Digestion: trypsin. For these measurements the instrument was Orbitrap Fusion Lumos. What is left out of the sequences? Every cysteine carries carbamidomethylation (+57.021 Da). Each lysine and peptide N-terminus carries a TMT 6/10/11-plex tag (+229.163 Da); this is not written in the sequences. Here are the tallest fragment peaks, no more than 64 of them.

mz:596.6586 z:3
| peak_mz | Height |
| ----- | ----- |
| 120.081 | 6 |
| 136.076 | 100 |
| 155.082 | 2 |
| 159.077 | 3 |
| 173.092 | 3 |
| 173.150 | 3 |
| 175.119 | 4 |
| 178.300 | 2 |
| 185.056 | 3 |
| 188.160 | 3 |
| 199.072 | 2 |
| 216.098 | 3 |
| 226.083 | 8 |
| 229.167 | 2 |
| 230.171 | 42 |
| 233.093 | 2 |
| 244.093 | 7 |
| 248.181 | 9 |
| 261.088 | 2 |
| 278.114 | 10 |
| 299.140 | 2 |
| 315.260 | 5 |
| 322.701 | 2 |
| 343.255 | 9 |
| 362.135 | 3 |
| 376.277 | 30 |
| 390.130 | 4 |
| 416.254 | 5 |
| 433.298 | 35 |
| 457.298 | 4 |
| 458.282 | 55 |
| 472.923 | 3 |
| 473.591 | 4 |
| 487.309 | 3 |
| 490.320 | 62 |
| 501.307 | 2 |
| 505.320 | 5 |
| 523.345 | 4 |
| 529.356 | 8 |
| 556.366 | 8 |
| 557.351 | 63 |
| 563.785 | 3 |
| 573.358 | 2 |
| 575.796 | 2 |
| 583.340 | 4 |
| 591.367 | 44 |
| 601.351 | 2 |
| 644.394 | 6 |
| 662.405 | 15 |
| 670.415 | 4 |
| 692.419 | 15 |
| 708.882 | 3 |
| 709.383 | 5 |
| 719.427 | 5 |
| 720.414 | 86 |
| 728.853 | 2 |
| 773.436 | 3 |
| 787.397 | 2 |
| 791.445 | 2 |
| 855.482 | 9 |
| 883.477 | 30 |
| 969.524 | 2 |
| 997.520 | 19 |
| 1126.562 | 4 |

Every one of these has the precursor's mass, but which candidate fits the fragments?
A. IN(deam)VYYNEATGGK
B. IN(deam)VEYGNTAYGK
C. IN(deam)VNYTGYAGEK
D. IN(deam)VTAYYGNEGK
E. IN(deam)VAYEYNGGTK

A, IN(deam)VYYNEATGGK. b and y ions matched to peaks: 13 for A, 5 for B, 5 for C, 5 for D and 7 for E.

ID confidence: confident, 99%
Matched peaks: 136.076 -> imm. Y, 155.082 -> internal AT-H2O, 159.077 -> internal TG, 173.092 -> internal AT, 216.098 -> internal TGG, 226.083 -> internal NE-H2O, 230.171 -> cleaved tag, 244.093 -> internal NE, 278.114 -> internal YN, 315.260 -> a1, 322.701 -> y5-H2O 2+, 343.255 -> b1, 376.277 -> y1, 433.298 -> y2, 458.282 -> b2, 490.320 -> y3, 529.356 -> a3, 557.351 -> b3, 573.358 -> y4-H2O, 591.367 -> y4, 644.394 -> y5-H2O, 662.405 -> y5, 692.419 -> a4, 720.414 -> b4, 773.436 -> y6-H2O, 791.445 -> y6, 855.482 -> a5, 883.477 -> b5, 969.524 -> a6, 997.520 -> b6, 1126.562 -> b7